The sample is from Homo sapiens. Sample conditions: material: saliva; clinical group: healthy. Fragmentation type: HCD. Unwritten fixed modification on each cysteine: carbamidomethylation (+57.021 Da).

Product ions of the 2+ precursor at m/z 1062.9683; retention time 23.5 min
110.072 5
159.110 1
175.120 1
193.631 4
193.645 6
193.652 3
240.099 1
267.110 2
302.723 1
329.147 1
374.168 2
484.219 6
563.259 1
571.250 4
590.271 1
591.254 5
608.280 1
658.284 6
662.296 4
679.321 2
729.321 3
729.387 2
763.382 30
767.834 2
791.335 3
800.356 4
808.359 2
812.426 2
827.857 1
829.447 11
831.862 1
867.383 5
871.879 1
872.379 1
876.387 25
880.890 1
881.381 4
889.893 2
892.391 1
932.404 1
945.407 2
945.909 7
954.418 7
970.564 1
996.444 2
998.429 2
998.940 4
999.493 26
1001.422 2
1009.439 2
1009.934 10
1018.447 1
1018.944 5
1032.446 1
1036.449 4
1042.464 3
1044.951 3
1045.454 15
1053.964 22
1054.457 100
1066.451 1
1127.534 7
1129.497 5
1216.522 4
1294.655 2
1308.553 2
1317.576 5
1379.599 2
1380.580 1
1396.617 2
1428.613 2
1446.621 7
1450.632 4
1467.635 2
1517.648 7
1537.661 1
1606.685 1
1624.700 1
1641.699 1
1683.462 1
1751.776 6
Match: QSGTPHAETSSGGQAASSHEQA [0.99]
Chemical formula: C83H129N29O37; Calculated mass: 2123.9104 Da; Matched intensity: 68%; Protein match: Filaggrin (FLG, P20930); Location: 1004-1025; Observed mass: 2123.922 Da; Order taken from the database: S2-T4, G12-Q14
Fragment assignments: 110.072 [Imm-H]; 267.110 [internal HE]; 329.147 [y3-H2O]; 374.168 [b4]; 484.219 [y4]; 571.250 [y5]; 590.271 [b6-H2O]; 591.254 [b6-NH3]; 608.280 [b6]; 658.284 [y6]; 662.296 [b7-NH3]; 679.321 [b7]; 729.321 [y7]; 791.335 [b8-NH3]; 800.356 [y8]; 808.359 [b8]; 827.857 [y17^2+]; 867.383 [y18-H2O^2+]; 876.387 [y18^2+]; 880.890 [b19-H2O^2+]; 881.381 [b19-NH3^2+]; 889.893 [b19^2+]; 892.391 [b9-NH3]; 945.407 [b20-H2O^2+]; 945.909 [b20-NH3^2+]; 954.418 [b20^2+]; 996.444 [b10]; 998.940 [y21^2+]; 1009.439 [b21-H2O^2+]; 1009.934 [b21-NH3^2+]; 1018.447 [b21^2+]; 1042.464 [y11]; 1053.964 [precursor-H2O^2+]; 1054.457 [precursor-NH3^2+]; 1066.451 [b11-NH3]; 1129.497 [y12]; 1216.522 [y13]; 1308.553 [b14-NH3]; 1317.576 [y14]; 1379.599 [b15-NH3]; 1396.617 [b15]; 1428.613 [y15-H2O]; 1446.621 [y15]; 1450.632 [b16-NH3]; 1467.635 [b16]; 1517.648 [y16]; 1537.661 [b17-NH3]; 1624.700 [b18-NH3]; 1641.699 [b18]; 1751.776 [y18]